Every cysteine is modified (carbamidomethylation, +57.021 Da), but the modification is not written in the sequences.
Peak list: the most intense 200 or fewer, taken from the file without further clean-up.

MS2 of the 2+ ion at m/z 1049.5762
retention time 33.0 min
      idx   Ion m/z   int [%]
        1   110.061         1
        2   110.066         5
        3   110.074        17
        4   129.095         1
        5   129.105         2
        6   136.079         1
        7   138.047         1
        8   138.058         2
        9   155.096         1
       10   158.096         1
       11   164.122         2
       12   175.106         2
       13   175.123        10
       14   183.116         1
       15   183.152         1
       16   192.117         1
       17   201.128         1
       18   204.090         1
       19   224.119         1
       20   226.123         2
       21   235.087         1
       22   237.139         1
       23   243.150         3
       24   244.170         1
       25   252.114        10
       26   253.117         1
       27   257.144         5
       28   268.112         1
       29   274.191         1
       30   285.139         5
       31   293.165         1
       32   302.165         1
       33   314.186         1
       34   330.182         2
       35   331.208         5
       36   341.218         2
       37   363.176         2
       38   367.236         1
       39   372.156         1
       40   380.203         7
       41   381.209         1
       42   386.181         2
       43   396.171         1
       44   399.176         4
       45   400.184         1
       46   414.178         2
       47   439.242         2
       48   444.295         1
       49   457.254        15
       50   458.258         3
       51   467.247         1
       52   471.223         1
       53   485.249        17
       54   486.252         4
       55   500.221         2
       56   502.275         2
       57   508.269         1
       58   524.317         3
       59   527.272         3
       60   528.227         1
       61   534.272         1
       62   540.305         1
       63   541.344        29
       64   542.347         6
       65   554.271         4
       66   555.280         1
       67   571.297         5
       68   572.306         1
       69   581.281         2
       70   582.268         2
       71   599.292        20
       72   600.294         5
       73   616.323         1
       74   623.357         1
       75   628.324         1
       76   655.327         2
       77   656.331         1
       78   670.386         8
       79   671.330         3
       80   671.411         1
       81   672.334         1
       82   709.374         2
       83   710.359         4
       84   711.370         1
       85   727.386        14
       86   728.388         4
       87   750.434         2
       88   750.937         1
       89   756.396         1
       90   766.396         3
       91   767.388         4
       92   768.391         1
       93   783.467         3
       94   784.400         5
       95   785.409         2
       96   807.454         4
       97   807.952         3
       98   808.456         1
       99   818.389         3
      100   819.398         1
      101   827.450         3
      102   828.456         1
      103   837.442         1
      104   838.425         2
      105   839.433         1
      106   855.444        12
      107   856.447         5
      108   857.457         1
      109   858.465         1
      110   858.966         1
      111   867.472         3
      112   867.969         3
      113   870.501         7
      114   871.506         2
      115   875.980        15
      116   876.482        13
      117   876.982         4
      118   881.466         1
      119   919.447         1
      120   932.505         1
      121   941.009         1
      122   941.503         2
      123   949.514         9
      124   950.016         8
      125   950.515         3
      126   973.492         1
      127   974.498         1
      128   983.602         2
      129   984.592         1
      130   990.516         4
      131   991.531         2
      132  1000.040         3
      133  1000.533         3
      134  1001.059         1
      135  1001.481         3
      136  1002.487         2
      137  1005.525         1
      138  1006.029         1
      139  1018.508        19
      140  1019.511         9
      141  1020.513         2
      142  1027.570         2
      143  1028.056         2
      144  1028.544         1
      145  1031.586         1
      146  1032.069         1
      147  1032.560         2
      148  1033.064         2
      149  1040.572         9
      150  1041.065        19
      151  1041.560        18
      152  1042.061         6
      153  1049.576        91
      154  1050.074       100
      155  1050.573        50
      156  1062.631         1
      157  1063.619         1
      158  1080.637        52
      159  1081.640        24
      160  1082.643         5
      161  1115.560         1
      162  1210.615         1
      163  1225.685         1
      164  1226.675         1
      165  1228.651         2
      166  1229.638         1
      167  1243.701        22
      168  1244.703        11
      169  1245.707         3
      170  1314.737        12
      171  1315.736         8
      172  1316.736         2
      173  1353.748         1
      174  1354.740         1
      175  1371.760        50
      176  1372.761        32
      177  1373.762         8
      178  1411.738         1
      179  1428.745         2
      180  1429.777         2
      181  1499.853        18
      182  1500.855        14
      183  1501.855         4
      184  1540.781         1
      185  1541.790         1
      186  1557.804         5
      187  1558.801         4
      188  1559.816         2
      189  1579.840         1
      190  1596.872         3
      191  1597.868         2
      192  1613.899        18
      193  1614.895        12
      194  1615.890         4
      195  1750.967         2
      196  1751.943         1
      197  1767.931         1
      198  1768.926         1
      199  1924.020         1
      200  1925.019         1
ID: VTFHNKGAYPLSIEPIGVR
ID confidence: 0.99
Theoretical neutral mass: 2097.1371 Da; Error: +0.4 ppm; Explained intensity: 86%; Bond coverage: 17 of 18; Protein: Ceruloplasmin (CP, P00450); Position in protein: 463-481; Organism: Homo sapiens; Residues whose order the peaks leave open: G17-V18
Labelled peaks: 331.208 = y3 +GVR, 444.295 = y4 +I, 541.344 = y5 +P, 670.386 = y6 +E, 783.467 = y7 +I, 870.501 = y8 +S, 1080.637 = y10 +PL, 1243.701 = y11 +Y, 1314.737 = y12 +A, 1371.760 = y13 +G, 1499.853 = y14 +K, 750.434 = y14^2, 1613.899 = y15 +N, 807.454 = y15^2, 1750.967 = y16 +H, 875.980 = y16^2, 949.514 = y17^2 +F, 1000.040 = y18^2 +T, 485.249 = b4, 599.292 = b5 +N, 727.386 = b6 +K, 784.400 = b7 +G, 855.444 = b8 +A, 1018.508 = b9 +Y, 1115.560 = b10 +P, 1228.651 = b11 +L, 1557.804 = b14 +SIE, 1767.931 = b16 +PI, 1924.020 = b18 +GV, 524.317 = y5-NH3, 1062.631 = y10-H2O, 1063.619 = y10-NH3, 1225.685 = y11-H2O, 1353.748 = y13-H2O, 1354.740 = y13-NH3, 1596.872 = y15-NH3, 867.472 = y16-NH3^2, 941.009 = y17-NH3^2, 330.182 = b3-H2O, 581.281 = b5-H2O, 582.268 = b5-NH3, 709.374 = b6-H2O, 710.359 = b6-NH3, 766.396 = b7-H2O, 767.388 = b7-NH3, 837.442 = b8-H2O, 838.425 = b8-NH3, 1001.481 = b9-NH3, 1411.738 = b13-NH3, 1540.781 = b14-NH3, 457.254 = a4, 571.297 = a5, 827.450 = a8, 990.516 = a9, 1040.572 = prec-H2O^2, 1041.065 = prec-NH3^2, 1049.576 = prec^2, 367.236 = internal PIGV, 380.203 = internal HNK, 386.181 = internal TFH, 399.176 = internal FHN, 500.221 = internal TFHN, 527.272 = internal FHNK, 540.305 = internal PLSIE, 381.209 = internal HNK isotope, 458.258 = a4 isotope, 486.252 = b4 isotope, 542.347 = y5 isotope, 600.294 = b5 isotope, 728.388 = b6 isotope, 750.937 = y14^2 isotope, 768.391 = b7-NH3 isotope, 785.409 = b7 isotope, 807.952 = y15^2 isotope, 808.456 = y15^2 2nd isotope, 828.456 = a8 isotope, 839.433 = b8-NH3 isotope, 856.447 = b8 isotope, 857.457 = b8 2nd isotope, 858.465 = b8 3rd isotope, 867.969 = y16-NH3^2 isotope, 871.506 = y8 isotope, 876.482 = y16^2 isotope, 876.982 = y16^2 2nd isotope, 941.503 = y17-NH3^2 isotope, 950.016 = y17^2 isotope, 950.515 = y17^2 2nd isotope, 1000.533 = y18^2 isotope, 1002.487 = b9-NH3 isotope, 1019.511 = b9 isotope, 1020.513 = b9 2nd isotope, 1041.560 = prec-NH3^2 isotope, 1042.061 = prec-NH3^2 2nd isotope, 1050.074 = prec^2 isotope, 1050.573 = prec^2 2nd isotope, 1081.640 = y10 isotope, 1082.643 = y10 2nd isotope, 1244.703 = y11 isotope, 1245.707 = y11 2nd isotope, 1315.736 = y12 isotope, 1316.736 = y12 2nd isotope, 1372.761 = y13 isotope, 1373.762 = y13 2nd isotope, 1500.855 = y14 isotope, 1501.855 = y14 2nd isotope, 1541.790 = b14-NH3 isotope, 1558.801 = b14 isotope, 1559.816 = b14 2nd isotope, 1597.868 = y15-NH3 isotope, 1614.895 = y15 isotope, 1615.890 = y15 2nd isotope, 1768.926 = b16 isotope, 1925.019 = b18 isotope

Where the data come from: Sample: Homo sapiens. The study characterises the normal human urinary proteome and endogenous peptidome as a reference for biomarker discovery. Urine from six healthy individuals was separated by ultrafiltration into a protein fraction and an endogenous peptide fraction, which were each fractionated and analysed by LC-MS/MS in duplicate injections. These are HCD spectra.